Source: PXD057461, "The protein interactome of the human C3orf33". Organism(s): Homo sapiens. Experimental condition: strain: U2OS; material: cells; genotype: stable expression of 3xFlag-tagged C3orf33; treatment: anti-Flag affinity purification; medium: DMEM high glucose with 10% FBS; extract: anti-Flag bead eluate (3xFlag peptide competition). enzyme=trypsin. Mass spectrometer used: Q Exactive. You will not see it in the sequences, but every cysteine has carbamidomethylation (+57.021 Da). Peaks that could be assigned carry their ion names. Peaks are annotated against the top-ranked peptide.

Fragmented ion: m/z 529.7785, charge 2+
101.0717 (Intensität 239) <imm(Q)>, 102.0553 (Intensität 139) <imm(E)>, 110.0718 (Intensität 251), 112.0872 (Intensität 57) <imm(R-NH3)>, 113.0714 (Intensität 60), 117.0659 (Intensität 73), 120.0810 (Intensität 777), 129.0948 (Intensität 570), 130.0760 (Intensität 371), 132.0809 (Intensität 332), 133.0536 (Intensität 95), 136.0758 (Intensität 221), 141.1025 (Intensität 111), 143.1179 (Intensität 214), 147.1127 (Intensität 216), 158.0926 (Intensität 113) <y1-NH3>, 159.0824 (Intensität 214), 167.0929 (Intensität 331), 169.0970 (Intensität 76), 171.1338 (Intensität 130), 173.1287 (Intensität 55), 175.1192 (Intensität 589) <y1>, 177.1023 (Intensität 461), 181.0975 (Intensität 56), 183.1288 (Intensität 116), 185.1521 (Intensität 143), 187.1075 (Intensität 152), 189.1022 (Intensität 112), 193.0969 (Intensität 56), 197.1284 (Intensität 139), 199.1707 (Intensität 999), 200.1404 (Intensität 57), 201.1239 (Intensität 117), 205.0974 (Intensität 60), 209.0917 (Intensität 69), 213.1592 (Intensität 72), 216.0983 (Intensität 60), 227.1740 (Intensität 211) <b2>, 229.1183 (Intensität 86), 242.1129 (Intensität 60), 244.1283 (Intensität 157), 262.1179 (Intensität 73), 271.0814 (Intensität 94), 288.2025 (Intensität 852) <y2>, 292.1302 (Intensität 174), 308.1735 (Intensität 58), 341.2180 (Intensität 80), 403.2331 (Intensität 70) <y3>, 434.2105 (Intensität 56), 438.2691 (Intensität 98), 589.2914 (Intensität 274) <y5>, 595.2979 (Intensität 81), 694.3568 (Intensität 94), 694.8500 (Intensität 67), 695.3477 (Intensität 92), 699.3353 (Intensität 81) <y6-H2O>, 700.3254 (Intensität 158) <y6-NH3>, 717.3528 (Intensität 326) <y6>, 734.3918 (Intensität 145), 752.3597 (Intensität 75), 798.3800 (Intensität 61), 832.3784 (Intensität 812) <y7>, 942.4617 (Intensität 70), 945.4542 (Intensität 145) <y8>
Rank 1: LLDQGEDLR [0.99]
Elemental formula: C44H75N13O17 | Calculated monoisotopic mass: 1057.5404 Da | Protein: Cingulin (CGN, Q9P2M7) | Location: 430-438 | Observed mass: 1057.542 Da | Order not shown by the fragments: G5-E6